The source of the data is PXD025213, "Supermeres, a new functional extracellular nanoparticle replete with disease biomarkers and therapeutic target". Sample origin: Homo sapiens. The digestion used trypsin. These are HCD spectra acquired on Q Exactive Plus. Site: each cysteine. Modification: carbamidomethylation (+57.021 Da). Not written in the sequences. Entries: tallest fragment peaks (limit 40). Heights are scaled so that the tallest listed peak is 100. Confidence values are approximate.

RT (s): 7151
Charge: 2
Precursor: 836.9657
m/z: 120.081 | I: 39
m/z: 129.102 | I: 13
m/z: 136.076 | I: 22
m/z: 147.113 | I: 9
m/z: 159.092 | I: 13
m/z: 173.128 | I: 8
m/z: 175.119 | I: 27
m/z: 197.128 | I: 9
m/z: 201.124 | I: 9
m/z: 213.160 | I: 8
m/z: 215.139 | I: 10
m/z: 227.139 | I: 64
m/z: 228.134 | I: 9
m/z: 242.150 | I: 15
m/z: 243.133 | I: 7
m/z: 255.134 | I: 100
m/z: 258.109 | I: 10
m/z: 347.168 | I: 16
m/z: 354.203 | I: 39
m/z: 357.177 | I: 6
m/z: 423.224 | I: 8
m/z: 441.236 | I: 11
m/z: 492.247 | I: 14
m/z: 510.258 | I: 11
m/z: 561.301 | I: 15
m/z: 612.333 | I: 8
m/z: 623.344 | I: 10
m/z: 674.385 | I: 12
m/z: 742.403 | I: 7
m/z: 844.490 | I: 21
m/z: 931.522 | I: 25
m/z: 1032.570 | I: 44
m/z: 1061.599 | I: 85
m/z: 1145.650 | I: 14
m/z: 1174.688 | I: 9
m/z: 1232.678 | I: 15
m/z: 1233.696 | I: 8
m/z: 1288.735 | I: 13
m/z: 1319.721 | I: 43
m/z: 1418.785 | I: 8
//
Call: [Delta:H(2)C(2)]-DLVSSLTSGLLTIGDR
Probability correct: 0.85
Monoisotopic mass: 1671.9043 Da; Intensity explained: 66%; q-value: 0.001; Protein match: ATP-citrate synthase (ACLY, P53396); Residues: 919-934; Observed mass: 1671.917 Da; Residues the ladder does not order: D1-L2, G9-L10, T12-I13, G14-D15
What each peak is: internal-SL-CO 173.128, y1 175.119, internal-LT-H2O 197.128, internal-SL 201.124, internal-LV 213.160, internal-LT 215.139, a2 227.139, b2 255.134, y3 347.168, b3 354.203, b4-H2O 423.224, b4 441.236, b5-H2O 510.258, y5 561.301, b6-H2O 623.344, y6 674.385, b7 742.403, y8 844.490, y9 931.522, y10 1032.570, y11 1145.650, y12 1232.678, y13 1319.721, y14 1418.785